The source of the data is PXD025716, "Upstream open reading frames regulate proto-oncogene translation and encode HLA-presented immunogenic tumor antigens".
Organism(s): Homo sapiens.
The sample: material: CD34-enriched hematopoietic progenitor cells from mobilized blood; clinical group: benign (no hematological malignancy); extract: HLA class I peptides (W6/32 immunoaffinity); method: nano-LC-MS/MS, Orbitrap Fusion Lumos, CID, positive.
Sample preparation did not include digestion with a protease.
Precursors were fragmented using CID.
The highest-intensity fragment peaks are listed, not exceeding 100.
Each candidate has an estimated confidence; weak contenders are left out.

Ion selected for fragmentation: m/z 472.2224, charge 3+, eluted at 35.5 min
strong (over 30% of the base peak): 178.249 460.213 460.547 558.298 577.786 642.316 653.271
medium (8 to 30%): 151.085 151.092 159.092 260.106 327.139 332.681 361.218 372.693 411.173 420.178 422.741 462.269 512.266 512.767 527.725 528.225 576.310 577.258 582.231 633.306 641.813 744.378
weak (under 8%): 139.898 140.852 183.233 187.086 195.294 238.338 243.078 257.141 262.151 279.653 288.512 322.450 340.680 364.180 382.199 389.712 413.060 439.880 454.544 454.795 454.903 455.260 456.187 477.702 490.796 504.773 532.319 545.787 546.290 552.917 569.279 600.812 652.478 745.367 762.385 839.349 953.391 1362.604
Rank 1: RYM(ox)DAWNTVSR - almost certain, 99%
Modifications: oxidation on M3 | Formula: C60H91N19O19S | Calculated monoisotopic mass: 1413.6459 Da | Precursor mass error: -0.4 ppm | Explained intensity: 40% | Bond coverage: 6 of 10 | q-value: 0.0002 | From protein: Mitochondrial import inner membrane translocase subunit Tim13 (TIMM13, Q9Y5L4) | Organism: Homo sapiens | Precursor neutral mass: 1413.645 Da | Order taken from the database: R1-D4, S10-R11
Annotation: 159.09 imm. W, 262.15 y2, 279.65 y5-18(2+), 327.14 b5(2+), 361.22 y3, 372.69 y6-18(2+), 411.17 b6-18(2+), 420.18 b6(2+), 462.27 y4, 527.73 b8(2+), 528.23 b8(2+) M+1, 558.30 y5-18, 576.31 y5, 577.26 b9(2+), 582.23 b4, 653.27 b5, 744.38 y6-18, 745.37 y6-17, 762.39 y6, 839.35 b6, 953.39 b7